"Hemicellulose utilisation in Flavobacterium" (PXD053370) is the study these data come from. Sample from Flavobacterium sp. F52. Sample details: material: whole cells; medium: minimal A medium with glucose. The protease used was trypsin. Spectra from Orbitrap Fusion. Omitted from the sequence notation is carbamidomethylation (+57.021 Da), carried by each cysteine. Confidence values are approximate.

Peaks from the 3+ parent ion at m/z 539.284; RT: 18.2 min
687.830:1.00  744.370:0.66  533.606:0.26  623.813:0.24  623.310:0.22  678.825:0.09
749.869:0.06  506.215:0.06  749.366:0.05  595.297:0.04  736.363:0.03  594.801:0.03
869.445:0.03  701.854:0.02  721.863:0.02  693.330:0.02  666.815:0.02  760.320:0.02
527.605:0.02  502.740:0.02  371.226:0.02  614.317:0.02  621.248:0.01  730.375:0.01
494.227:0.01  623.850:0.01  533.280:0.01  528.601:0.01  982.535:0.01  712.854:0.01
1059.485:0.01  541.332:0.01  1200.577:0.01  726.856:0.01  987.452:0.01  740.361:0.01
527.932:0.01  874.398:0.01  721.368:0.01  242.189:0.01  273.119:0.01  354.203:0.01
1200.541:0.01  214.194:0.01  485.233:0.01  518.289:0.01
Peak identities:
| m/z | ion |
|---|---|
| 506.215 | y4 |
| 621.248 | y5 +D |
| 502.740 | y8++ +NIR |
| 594.801 | y10++ +IA |
| 623.310 | y11++ +G |
| 687.830 | y12++ +E |
| 744.370 | y13++ +I |
| 242.189 | b2 +KI |
| 371.226 | b3 +E |
| 541.332 | b5 +GI |
| 721.368 | b13++ |
| 273.119 | y2-NH3 |
| 760.320 | y6-NH3 |
| 987.452 | y8-NH3 |
| 494.227 | y8-NH3++ |
| 678.825 | y12-H2O++ |
| 354.203 | b3-NH3 |
| 712.854 | b13-NH3++ |
| 214.194 | a2 |
| 533.280 | p-H2O+++ |
| 533.606 | p-NH3+++ |
| 623.813 | y11++ isotope |
Best candidate: KIEGIANIRDESDR
Est. probability: 99%
Alternatives: none
Formula: C66H114N22O25 | Explained intensity: 85% | Bond coverage: 9 of 13 | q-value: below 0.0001